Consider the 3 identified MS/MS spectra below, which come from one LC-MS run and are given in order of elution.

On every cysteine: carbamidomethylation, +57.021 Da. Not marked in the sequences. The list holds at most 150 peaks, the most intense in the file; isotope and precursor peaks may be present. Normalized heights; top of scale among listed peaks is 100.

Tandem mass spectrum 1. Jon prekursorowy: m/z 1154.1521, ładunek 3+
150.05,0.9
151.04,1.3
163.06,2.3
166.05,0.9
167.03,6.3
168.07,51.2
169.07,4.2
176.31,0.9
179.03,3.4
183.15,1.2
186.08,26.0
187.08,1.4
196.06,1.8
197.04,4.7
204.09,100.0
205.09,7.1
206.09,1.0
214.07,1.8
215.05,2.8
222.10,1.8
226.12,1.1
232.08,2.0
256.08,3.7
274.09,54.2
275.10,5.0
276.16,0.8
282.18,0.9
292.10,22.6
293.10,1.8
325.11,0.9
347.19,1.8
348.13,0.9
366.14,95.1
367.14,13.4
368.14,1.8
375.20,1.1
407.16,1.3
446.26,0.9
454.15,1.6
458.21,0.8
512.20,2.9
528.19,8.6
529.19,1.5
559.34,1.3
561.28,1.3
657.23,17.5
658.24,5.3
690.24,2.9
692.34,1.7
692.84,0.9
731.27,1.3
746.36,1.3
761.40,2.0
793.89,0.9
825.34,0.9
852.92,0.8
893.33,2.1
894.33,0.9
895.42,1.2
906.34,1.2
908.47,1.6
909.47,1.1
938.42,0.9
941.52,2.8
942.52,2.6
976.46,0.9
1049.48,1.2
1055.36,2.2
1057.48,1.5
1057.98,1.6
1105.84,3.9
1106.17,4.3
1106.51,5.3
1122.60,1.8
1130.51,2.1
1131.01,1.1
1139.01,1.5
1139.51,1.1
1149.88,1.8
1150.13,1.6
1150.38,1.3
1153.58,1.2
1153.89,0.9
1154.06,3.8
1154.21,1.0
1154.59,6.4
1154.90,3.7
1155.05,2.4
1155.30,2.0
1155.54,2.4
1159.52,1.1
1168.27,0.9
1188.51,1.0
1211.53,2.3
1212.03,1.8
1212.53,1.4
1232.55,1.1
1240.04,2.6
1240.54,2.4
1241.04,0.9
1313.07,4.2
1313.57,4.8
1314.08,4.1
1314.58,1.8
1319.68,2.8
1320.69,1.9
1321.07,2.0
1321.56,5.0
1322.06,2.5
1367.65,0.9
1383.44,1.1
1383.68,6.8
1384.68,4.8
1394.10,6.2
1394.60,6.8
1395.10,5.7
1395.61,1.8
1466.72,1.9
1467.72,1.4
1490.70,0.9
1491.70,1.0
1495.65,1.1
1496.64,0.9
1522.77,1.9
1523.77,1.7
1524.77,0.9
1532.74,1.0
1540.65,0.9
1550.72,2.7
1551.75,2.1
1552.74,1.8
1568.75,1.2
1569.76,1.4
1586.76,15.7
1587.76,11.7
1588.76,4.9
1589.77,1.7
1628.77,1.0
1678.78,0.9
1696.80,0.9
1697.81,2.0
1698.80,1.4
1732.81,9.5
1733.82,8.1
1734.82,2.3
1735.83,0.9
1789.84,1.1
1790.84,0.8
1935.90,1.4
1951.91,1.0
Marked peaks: 204.09 HexNAc; 366.14 HexHexNAc; 168.07 HexNAc-2H2O; 186.08 HexNAc-H2O; 1586.76 Y1; 367.14 HexHexNAc 13C; 1587.76 Y1 13C; 1732.81 Y1+Fuc; 528.19 Hex2HexNAc; 1733.82 Y1+Fuc 13C; 205.09 HexNAc 13C; 1383.68 Y0; 1588.76 Y1 13C2; 1384.68 Y0 13C; 169.07 HexNAc-2H2O 13C; 512.20 HexHexNAcFuc; 1734.82 Y1+Fuc 13C2; 761.40 y7; 368.14 HexHexNAc 13C2; 1122.60 y10; 347.19 y3; 692.34 Y0++; 1589.77 Y1 13C3; 908.47 y8; 1057.98 Y4++ 13C; 529.19 Hex2HexNAc 13C; 1057.48 Y4++; 187.08 HexNAc-H2O 13C; 1935.90 Y2+Fuc; 559.34 y5; 895.42 Y2++; 1789.84 Y2; 909.47 y8 13C; 206.09 HexNAc 13C2; 1735.83 Y1+Fuc 13C3; 692.84 Y0++ 13C; 1790.84 Y2 13C
Match: NM(ox)TLFSDLVAEK, glycosylated (about 2077 Da of glycan, composition uncertain)
Chance of being right: 90%

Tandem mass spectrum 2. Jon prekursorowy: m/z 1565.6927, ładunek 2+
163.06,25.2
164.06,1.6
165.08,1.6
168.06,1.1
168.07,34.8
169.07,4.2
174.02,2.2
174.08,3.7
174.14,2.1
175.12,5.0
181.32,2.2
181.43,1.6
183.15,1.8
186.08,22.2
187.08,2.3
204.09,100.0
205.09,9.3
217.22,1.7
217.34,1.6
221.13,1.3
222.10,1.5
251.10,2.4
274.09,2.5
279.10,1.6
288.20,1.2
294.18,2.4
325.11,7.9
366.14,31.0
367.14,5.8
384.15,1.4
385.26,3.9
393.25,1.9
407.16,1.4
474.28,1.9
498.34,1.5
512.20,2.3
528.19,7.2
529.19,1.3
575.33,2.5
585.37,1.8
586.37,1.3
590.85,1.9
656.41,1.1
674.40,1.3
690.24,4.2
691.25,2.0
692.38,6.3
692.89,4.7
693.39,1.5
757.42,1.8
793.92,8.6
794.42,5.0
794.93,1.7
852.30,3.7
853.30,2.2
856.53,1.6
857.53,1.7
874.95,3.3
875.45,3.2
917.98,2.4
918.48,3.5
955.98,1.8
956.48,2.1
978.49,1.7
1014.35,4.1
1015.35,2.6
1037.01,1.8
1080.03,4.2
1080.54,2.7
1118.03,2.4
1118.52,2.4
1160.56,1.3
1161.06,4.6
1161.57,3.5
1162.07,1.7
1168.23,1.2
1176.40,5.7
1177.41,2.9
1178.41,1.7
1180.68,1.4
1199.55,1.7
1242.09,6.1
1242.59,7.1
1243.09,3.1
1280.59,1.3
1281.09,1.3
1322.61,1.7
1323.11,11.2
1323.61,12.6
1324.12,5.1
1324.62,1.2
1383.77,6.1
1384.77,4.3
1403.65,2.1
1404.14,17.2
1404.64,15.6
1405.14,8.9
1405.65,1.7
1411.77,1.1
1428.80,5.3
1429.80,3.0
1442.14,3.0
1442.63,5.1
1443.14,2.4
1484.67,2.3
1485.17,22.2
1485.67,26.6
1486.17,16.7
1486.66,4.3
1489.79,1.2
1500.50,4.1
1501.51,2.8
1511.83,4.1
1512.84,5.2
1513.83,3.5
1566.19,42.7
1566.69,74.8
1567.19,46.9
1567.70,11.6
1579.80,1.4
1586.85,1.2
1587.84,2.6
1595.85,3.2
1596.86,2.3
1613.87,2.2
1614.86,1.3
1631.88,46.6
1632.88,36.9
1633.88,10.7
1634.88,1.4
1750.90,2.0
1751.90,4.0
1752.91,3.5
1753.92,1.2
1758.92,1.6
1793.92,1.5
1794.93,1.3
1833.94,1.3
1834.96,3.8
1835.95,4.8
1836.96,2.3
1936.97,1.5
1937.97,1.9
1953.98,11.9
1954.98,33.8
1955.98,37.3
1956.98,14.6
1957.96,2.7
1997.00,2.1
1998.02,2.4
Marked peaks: 204.09 HexNAc; 168.07 HexNAc-2H2O; 366.14 HexHexNAc; 186.08 HexNAc-H2O; 1953.98 Y1; 205.09 HexNAc 13C; 528.19 Hex2HexNAc; 367.14 HexHexNAc 13C; 175.12 y1; 169.07 HexNAc-2H2O 13C; 1751.90 Y0 13C; 385.26 y3; 1752.91 Y0 13C2; 251.10 a2; 187.08 HexNAc-H2O 13C; 1750.90 Y0; 585.37 y5; 857.53 y8 13C; 856.53 y8; 279.10 b2; 498.34 y4; 529.19 Hex2HexNAc 13C; 586.37 y5 13C; 288.20 y2; 1753.92 Y0 13C3; 656.41 y6
Match: DYYPINESLASLPLR plus an N-glycan near 1378 Da; its composition is open, taking the precursor as the M+1 isotope peak
Chance of being right: 90%

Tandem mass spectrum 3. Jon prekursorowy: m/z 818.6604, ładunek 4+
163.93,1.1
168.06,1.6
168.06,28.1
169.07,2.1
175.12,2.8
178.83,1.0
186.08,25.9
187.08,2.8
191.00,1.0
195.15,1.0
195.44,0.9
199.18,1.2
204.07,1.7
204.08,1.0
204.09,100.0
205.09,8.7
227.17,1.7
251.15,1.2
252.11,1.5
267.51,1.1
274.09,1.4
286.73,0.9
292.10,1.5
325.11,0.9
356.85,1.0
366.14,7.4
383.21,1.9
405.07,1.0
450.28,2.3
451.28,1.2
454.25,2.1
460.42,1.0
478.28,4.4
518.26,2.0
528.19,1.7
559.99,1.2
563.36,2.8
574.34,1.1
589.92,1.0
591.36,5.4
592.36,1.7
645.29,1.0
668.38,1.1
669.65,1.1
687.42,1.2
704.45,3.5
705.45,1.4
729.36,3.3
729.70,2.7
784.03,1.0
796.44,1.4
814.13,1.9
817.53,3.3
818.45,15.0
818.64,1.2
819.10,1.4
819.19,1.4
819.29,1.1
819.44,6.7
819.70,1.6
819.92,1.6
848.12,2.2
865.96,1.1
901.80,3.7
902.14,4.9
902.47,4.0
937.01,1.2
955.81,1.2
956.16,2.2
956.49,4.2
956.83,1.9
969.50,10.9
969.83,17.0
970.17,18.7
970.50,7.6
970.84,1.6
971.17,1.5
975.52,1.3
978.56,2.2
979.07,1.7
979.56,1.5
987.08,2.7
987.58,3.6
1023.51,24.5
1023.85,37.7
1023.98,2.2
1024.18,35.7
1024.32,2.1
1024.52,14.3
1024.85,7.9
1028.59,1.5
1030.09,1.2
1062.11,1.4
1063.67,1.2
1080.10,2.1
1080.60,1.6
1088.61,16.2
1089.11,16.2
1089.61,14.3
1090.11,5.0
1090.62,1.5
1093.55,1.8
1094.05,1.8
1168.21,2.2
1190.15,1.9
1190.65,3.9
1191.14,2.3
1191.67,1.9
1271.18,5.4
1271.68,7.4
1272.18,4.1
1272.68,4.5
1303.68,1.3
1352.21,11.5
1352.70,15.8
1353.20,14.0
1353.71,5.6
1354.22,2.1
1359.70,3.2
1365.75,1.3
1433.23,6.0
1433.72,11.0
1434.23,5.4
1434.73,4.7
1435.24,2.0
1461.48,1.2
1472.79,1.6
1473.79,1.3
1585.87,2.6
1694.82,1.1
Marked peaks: 204.09 HexNAc; 168.06 HexNAc-2H2O; 186.08 HexNAc-H2O; 1088.61 Y1++; 1089.11 Y1++ 13C; 1352.70 Y4++ 13C; 1089.61 Y1++ 13C2; 1353.20 Y4++ 13C2; 1352.21 Y4++; 1433.72 Y5++ 13C; 205.09 HexNAc 13C; 1271.68 Y3++ 13C; 366.14 HexHexNAc; 1433.23 Y5++; 1353.71 Y4++ 13C3; 1271.18 Y3++; 1434.23 Y5++ 13C2; 591.36 b5; 1090.11 Y1++ 13C3; 902.14 Y4+++ 13C; 1434.73 Y5++ 13C3; 1272.68 Y3++ 13C3; 478.28 b4; 956.49 Y5+++ 13C2; 1272.18 Y3++ 13C2; 902.47 Y4+++ 13C2; 1190.65 Y2++ 13C; 901.80 Y4+++; 987.58 Y0++ 13C; 704.45 b6; 187.08 HexNAc-H2O 13C; 563.36 a5; 175.12 y1; 987.08 Y0++; 450.28 a4; 956.16 Y5+++ 13C; 454.25 y4; 169.07 HexNAc-2H2O 13C; 1190.15 Y2++; 383.21 y3; 956.83 Y5+++ 13C3; 592.36 b5 13C; 528.19 Hex2HexNAc; 227.17 b2; 252.11 internal NH; 705.45 b6 13C; 796.44 y7; 1365.75 y12-NH3; 1063.67 b9; 955.81 Y5+++; 451.28 a4 13C; 199.18 a2; 687.42 b6-NH3; 251.15 internal HL; 668.38 y6; 574.34 b5-NH3
Match: ILNHLLLFVNQTLAAHR carrying about 1298 Da of N-glycan of unsettled composition
Chance of being right: 90%

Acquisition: The protein sample was treated with trypsin for digestion. Frag. method: HCD.